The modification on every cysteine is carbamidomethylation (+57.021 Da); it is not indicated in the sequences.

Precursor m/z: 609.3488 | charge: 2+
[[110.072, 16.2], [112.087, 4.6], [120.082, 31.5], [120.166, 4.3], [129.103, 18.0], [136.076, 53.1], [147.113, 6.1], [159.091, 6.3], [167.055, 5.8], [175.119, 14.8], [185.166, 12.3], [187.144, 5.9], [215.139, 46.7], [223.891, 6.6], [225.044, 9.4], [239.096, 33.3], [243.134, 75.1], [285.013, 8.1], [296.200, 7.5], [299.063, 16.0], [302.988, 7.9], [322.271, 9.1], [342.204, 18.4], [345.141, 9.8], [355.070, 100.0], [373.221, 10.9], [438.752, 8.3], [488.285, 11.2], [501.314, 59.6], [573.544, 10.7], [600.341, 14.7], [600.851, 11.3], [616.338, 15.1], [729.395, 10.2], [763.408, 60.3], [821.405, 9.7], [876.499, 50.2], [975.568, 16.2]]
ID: ELVLFDKPTR - medium, 80% / EIVLFDKPTR - very low, 15%
The sequence fits with Ile and with Leu.
Neutral mass: 1216.683 Da
Peak assignments, assuming the first:
immonium R-NH3: 112.09
immonium F: 120.08
y1: 175.12
a2: 215.14
b2: 243.13
b3: 342.20
y3: 373.22
y7++: 438.75
y8++: 488.29
y4: 501.31
prec-H2O++: 600.34
y5: 616.34
y6: 763.41
y7: 876.50
y8: 975.57

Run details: The sample was prepared from Homo sapiens. Proteolysis: trypsin. Ions fragmented via HCD.